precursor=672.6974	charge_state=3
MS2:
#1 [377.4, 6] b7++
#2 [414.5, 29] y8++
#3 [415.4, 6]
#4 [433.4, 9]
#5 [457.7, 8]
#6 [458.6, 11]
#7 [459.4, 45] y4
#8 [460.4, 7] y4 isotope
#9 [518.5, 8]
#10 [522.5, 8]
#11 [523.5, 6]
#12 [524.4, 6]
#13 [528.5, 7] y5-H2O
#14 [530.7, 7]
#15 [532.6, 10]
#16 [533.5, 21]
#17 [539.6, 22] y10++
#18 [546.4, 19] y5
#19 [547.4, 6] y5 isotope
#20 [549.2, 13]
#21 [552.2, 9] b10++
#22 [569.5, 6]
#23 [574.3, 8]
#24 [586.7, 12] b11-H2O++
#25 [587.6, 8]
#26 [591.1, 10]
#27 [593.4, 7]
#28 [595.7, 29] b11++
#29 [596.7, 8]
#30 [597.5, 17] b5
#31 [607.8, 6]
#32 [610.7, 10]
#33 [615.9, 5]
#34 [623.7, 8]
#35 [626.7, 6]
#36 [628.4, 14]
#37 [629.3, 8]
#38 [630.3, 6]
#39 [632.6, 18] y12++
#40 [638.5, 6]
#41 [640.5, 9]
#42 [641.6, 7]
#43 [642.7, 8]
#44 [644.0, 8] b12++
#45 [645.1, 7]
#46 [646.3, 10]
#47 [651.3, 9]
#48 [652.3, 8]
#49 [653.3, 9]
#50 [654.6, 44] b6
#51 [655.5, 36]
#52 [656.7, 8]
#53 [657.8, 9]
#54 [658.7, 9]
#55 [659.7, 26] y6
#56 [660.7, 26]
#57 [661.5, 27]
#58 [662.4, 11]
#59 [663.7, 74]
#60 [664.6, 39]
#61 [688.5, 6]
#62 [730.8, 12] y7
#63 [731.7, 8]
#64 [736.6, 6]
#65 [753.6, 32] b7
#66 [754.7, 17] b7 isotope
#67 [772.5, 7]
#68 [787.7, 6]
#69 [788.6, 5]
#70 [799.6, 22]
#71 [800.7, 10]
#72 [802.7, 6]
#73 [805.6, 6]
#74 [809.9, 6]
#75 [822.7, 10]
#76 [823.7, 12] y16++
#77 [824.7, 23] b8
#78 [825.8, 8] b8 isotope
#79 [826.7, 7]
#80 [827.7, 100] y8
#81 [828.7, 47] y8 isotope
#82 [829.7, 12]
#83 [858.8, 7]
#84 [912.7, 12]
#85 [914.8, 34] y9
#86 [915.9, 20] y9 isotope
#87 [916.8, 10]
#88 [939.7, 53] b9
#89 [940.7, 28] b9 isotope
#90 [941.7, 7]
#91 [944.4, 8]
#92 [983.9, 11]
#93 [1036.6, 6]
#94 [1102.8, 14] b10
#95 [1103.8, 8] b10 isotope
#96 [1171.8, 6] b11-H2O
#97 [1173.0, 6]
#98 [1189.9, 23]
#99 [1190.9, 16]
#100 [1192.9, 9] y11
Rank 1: RLTPEGVADYSPALSPSKK
How sure: high, 99%
Mods: none
Chemical formula: C89H146N24O29
Monoisotopic mass: 2015.0688 Da
Mass error: +0.8 ppm
Protein match: Dipeptidylpeptidase IV N-terminal domain-containing protein (SELMODRAFT_121622, D8SPD4)
Location: 149-167
Observed mass: 2015.070 Da

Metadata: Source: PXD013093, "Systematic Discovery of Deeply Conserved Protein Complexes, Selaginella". Derived from Selaginella moellendorffii. Conditions of this sample: run type: fraction series; material: green tissue; extract: native protein extract, size exclusion chromatography; fraction: SEC fraction 23. The enzyme used for digestion was trypsin. Run on Orbitrap Fusion Lumos. Fragment masses are of low resolution, good to about 0.5 m/z.